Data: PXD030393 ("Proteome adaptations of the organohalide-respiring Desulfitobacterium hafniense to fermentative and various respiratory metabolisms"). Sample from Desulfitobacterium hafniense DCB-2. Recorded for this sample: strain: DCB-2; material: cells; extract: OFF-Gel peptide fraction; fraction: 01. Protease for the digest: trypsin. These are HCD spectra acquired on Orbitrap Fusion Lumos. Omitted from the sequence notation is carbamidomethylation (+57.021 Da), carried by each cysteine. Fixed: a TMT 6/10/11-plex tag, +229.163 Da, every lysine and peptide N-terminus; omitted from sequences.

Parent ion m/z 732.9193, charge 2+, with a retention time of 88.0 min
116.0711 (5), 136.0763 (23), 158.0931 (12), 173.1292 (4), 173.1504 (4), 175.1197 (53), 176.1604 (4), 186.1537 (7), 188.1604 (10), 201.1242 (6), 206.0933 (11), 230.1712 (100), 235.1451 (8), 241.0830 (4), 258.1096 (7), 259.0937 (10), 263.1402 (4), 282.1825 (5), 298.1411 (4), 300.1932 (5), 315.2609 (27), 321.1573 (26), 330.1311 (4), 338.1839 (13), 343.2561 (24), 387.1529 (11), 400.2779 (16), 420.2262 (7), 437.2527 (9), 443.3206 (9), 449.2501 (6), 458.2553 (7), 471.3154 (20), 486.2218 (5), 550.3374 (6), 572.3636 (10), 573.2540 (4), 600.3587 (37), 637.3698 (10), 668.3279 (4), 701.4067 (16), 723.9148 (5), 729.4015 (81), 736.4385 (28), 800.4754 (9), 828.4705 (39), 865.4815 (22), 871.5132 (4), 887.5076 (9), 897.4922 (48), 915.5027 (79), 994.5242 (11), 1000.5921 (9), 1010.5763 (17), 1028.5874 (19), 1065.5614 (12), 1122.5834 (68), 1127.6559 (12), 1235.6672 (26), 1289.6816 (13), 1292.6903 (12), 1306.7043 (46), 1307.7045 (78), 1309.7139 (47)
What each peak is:
- 136.0763: imm(Y)
- 158.0931: y1-NH3
- 173.1292: int SI-CO
- 175.1197: y1
- 201.1242: int SI
- 230.1712: whole tag
- 235.1451: int VY-CO
- 241.0830: int EE-H2O
- 258.1096: int GAE
- 259.0937: int EE
- 263.1402: int VY
- 282.1825: int VSI-H2O
- 300.1932: int VSI
- 315.2609: a1
- 321.1573: y2-NH3
- 330.1311: int AEE
- 338.1839: y2
- 343.2561: b1
- 387.1529: int GAEE
- 400.2779: b2
- 420.2262: y3-NH3
- 437.2527: y3
- 443.3206: a3
- 471.3154: b3
- 550.3374: y4
- 572.3636: a4
- 600.3587: b4
- 637.3698: y5
- 701.4067: a5
- 723.9148: parent-H2O^2
- 729.4015: b5
- 736.4385: y6
- 800.4754: a6
- 828.4705: b6
- 865.4815: y7
- 887.5076: a7
- 897.4922: b7-H2O
- 915.5027: b7
- 994.5242: y8
- 1000.5921: a8
- 1010.5763: b8-H2O
- 1028.5874: b8
- 1065.5614: y9
- 1122.5834: y10
- 1127.6559: b9
Best match: LGAEEVSIVYR, almost certain, 99%
Modifications: only the fixed ones
Elemental formula: C63[13C]4H110N15[15N]O20
Calculated mass: 1463.8187 Da
Share of listed intensity explained: 76%
Bonds covered: 10 of 10
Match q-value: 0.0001
Source protein: Glutamate synthase (NADPH), homotetrameric (Dhaf_3501, B8FQ58)
Position in protein: 301-311
Taxon: Desulfitobacterium hafniense
Precursor neutral mass: 1463.824 Da
Order not fixed by the main ion series: none